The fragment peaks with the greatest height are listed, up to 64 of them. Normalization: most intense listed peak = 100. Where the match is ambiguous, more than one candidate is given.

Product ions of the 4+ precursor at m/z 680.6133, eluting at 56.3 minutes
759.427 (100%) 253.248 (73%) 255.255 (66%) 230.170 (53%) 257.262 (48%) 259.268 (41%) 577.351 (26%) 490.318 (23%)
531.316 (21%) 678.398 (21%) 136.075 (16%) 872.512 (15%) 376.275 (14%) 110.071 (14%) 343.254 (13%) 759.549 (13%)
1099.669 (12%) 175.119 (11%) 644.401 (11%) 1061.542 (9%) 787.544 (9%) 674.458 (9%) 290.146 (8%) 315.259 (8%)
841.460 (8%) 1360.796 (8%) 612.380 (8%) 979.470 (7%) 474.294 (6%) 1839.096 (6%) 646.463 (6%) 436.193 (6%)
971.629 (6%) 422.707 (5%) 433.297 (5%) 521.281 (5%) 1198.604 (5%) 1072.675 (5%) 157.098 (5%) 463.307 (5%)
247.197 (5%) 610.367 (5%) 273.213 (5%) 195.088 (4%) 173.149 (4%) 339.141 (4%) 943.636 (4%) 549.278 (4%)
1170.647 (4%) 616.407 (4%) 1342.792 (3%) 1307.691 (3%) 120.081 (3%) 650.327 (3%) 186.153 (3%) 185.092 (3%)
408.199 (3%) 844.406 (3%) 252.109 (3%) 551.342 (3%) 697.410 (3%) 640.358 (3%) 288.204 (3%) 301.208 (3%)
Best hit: (tmt)-IMGLDLPSGGHLTHGYYTSGGK(tmt) [firm, 99%]
Molecular formula: C116[13C]8H193N29[15N]2O35S
Explained intensity: 50%
Measured neutral mass: 2718.424 Da
Residues the ladder does not order: P7-G10, G15-Y16
Fragment ions: imm. H at 110.071, imm. Y at 136.075, internal PS-CO at 157.098, internal PS at 185.092, internal GH at 195.088, tag ion at 230.170, internal GGH at 252.109, a1 at 315.259, internal SGGH at 339.141, b1 at 343.254, y1 at 376.275, y2 at 433.297, internal PSGGH at 436.193, b2 at 474.294, y3 at 490.318, b3 at 531.316, internal PSGGHL at 549.278, y4 at 577.351, a4 at 616.407, b4 at 644.401, y10^2+ at 650.327, y5 at 678.398, b5 at 759.427, y6 at 841.460, b6 at 872.512, y8 at 1061.542, b10 at 1170.647, y9 at 1198.604, b11 at 1307.691

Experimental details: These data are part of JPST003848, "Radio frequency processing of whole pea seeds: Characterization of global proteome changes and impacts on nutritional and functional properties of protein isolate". Species of origin: Lathyrus oleraceus subsp. oleraceus. The sample: material: seed protein isolate. Protease for the digest: trypsin. The instrument in this experiment was Q Exactive.